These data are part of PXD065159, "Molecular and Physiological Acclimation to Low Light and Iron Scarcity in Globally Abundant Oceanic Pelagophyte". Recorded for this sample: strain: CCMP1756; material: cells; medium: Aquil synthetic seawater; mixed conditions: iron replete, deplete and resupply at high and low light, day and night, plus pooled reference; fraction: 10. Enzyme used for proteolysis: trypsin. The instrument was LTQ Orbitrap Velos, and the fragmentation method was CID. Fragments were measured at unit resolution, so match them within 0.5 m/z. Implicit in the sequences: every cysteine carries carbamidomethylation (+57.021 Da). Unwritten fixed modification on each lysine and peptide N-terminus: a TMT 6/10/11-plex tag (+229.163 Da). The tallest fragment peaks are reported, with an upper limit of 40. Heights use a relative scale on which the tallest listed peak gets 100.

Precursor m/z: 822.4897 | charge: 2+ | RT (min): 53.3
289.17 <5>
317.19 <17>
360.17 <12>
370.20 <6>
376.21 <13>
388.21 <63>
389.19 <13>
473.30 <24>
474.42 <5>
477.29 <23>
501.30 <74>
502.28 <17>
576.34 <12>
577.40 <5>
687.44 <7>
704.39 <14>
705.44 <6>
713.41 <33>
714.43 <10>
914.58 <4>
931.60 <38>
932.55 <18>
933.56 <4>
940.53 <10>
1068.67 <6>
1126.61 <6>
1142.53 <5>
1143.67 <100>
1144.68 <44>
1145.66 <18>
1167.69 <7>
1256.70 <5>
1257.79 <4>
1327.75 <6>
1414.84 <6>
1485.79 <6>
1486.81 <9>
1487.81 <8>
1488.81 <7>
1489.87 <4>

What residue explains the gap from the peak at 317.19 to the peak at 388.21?
The peaks are 71.02 apart, matching alanine (A) with residue mass 71.04.

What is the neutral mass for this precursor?
It comes to 1642.965 Da, via (m/z − 1.00728) × 2.

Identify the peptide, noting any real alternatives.
SAIPDNIQVTK
P(correct): 99%

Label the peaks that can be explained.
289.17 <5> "a1+"
317.19 <17> "b1+"
360.17 <12> "a2+"
370.20 <6> "b2-H2O+"
376.21 <13> "y1+"
388.21 <63> "b2+"
389.19 <13> "b2+ isotope"
473.30 <24> "a3+"
474.42 <5> "?"
477.29 <23> "y2+"
501.30 <74> "b3+"
502.28 <17> "b3+ isotope"
576.34 <12> "y3+"
577.40 <5> "y3+ isotope"
687.44 <7> "y4-NH3+"
704.39 <14> "y4+"
705.44 <6> "y4+ isotope"
713.41 <33> "b5+"
714.43 <10> "b5+ isotope"
914.58 <4> "y6-NH3+"
931.60 <38> "y6+"
932.55 <18> "y6+ isotope"
933.56 <4> "?"
940.53 <10> "b7+"
1068.67 <6> "b8+"
1126.61 <6> "y8-NH3+"
1142.53 <5> "?"
1143.67 <100> "y8+"
1144.68 <44> "y8+ isotope"
1145.66 <18> "?"
1167.69 <7> "b9+"
1256.70 <5> "y9+"
1257.79 <4> "y9+ isotope"
1327.75 <6> "y10+"
1414.84 <6> "?"
1485.79 <6> "?"
1486.81 <9> "?"
1487.81 <8> "?"
1488.81 <7> "?"
1489.87 <4> "?"

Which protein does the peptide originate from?
Transcription factor CBF/NF-Y/archaeal histone domain-containing protein (PCAL00307_LOCUS3397, A0A7S3ZMW5), residues 50 to 60.